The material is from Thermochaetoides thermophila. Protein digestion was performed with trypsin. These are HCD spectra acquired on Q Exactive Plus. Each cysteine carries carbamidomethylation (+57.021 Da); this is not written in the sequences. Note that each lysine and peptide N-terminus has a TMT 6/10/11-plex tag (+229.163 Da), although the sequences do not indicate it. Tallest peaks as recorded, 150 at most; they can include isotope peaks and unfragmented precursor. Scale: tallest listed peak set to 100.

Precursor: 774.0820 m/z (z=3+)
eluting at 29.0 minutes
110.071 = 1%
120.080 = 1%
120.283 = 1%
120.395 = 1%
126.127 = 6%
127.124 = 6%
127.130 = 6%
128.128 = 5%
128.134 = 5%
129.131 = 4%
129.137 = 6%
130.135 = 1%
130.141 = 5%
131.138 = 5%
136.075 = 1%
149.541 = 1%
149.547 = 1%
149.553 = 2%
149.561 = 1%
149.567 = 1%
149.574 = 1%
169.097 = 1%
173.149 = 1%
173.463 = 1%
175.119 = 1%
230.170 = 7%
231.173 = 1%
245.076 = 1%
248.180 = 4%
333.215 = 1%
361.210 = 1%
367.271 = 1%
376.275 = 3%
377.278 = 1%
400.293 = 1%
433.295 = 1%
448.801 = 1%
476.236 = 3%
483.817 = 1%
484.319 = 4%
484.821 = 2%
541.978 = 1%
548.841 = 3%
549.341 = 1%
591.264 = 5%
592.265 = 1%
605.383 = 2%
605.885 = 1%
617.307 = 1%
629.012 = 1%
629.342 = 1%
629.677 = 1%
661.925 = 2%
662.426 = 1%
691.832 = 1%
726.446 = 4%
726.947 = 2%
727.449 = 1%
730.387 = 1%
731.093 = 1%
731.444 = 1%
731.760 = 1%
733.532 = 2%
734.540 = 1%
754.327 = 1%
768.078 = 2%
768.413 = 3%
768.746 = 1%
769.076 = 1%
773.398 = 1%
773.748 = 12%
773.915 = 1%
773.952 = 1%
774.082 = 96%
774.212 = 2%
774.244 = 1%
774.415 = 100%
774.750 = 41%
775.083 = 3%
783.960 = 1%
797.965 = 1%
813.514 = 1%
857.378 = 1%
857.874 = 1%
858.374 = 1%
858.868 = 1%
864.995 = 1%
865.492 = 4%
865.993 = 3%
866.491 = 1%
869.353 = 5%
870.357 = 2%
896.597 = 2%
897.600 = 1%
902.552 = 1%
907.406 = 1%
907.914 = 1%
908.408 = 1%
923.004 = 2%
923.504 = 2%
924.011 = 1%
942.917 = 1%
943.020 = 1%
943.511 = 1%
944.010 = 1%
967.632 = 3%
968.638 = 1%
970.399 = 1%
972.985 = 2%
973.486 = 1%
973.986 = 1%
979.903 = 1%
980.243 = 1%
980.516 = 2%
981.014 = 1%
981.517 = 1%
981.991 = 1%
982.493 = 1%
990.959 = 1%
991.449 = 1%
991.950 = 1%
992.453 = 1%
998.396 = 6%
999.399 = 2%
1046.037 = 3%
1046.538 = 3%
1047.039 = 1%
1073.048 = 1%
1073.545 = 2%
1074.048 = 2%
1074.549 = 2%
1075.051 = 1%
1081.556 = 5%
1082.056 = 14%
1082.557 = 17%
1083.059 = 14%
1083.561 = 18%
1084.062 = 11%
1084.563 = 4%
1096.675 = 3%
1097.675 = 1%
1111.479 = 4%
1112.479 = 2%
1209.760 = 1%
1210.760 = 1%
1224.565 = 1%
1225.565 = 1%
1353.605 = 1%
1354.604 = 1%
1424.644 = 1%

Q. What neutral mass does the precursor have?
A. Mass (neutral) 2319.224 Da, computed as (m/z − 1.00728) × 3.

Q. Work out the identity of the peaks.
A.
- 376.275: y1 +K
- 733.532: y2 +K
- 367.271: y2²⁺
- 896.597: y3 +Y
- 448.801: y3²⁺
- 967.632: y4 +A
- 484.319: y4²⁺
- 1096.675: y5 +E
- 548.841: y5²⁺
- 1209.760: y6 +I
- 605.383: y6²⁺
- 661.925: y7²⁺ +L
- 726.446: y8²⁺ +E
- 783.960: y9²⁺ +D
- 865.492: y10²⁺ +Y
- 923.004: y11²⁺ +D
- 980.516: y12²⁺ +D
- 361.210: b1 +M
- 476.236: b2 +D
- 591.264: b3 +D
- 754.327: b4 +Y
- 869.353: b5 +D
- 998.396: b6 +E
- 1111.479: b7 +L
- 1224.565: b8 +I
- 1353.605: b9 +E
- 1424.644: b10 +A
- 972.985: b12²⁺ +YK
- 333.215: a1
- 970.399: a6
- 768.078: precursor-H2O³⁺
- 774.082: precursor³⁺
- 245.076: internal DE
- 136.075: imm(Y)
- 230.170: whole tag
- 126.127: tag reporter
- 127.124: tag reporter
- 127.130: tag reporter
- 128.128: tag reporter
- 128.134: tag reporter
- 129.131: tag reporter
- 129.137: tag reporter
- 130.135: tag reporter
- 130.141: tag reporter
- 131.138: tag reporter
- 231.173: whole tag 13C
- 377.278: y1 13C
- 484.821: y4²⁺ 13C
- 549.341: y5²⁺ 13C
- 592.265: b3 13C
- 605.885: y6²⁺ 13C
- 662.426: y7²⁺ 13C
- 726.947: y8²⁺ 13C
- 727.449: y8²⁺ 13C2
- 734.540: y2 13C
- 768.413: precursor-H2O³⁺ 13C
- 768.746: precursor-H2O³⁺ 13C2
- 769.076: precursor-H2O³⁺ 13C3
- 774.415: precursor³⁺ 13C
- 774.750: precursor³⁺ 13C2
- 775.083: precursor³⁺ 13C3
- 865.993: y10²⁺ 13C
- 866.491: y10²⁺ 13C2
- 870.357: b5 13C
- 897.600: y3 13C
- 923.504: y11²⁺ 13C
- 924.011: y11²⁺ 13C2
- 968.638: y4 13C
- 973.486: b12²⁺ 13C
- 973.986: b12²⁺ 13C2
- 981.014: y12²⁺ 13C
- 981.517: y12²⁺ 13C2
- 999.399: b6 13C
- 1097.675: y5 13C
- 1112.479: b7 13C
- 1210.760: y6 13C
- 1225.565: b8 13C
- 1354.604: b9 13C

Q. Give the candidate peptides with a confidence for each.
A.
1) MDDYDELIEAYKK [high, 99%]

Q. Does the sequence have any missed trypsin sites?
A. 1 found, after K12.

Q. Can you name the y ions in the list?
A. y1, y2, y3, y4, y5, y6, y7, y8, y9, y10, y11 and y12.

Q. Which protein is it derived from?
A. asparagine--tRNA ligase (CTHT_0069950, G0SHG6, Chaetomium thermophilum), residues 518 to 530.